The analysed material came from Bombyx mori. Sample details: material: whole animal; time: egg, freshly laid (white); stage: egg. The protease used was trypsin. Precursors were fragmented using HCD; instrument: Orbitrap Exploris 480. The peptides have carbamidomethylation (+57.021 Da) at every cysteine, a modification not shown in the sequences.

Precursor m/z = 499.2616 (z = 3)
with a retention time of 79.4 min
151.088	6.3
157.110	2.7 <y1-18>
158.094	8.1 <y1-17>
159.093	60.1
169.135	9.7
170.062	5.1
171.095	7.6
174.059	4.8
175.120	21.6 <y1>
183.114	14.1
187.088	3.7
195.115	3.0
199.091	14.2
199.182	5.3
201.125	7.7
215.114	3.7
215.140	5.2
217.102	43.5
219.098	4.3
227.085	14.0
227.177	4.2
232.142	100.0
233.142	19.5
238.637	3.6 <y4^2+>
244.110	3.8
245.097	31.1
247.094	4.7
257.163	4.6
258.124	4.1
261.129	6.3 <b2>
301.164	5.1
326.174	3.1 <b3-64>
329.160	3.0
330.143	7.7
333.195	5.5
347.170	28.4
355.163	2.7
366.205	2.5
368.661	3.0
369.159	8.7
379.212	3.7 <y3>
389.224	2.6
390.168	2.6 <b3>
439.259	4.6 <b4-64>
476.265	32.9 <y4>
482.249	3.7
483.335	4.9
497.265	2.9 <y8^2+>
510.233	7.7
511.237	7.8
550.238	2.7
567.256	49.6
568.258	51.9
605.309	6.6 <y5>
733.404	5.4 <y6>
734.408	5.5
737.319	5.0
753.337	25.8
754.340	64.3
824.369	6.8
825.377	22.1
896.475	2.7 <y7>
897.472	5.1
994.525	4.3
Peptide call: M(ox)IELPYKEPGFR [probable]
Calculated mass: 1494.7541 Da
Share of listed intensity explained: 13%
Observed mass: 1494.763 Da
Order not shown by the fragments: M1-I2, G10-F11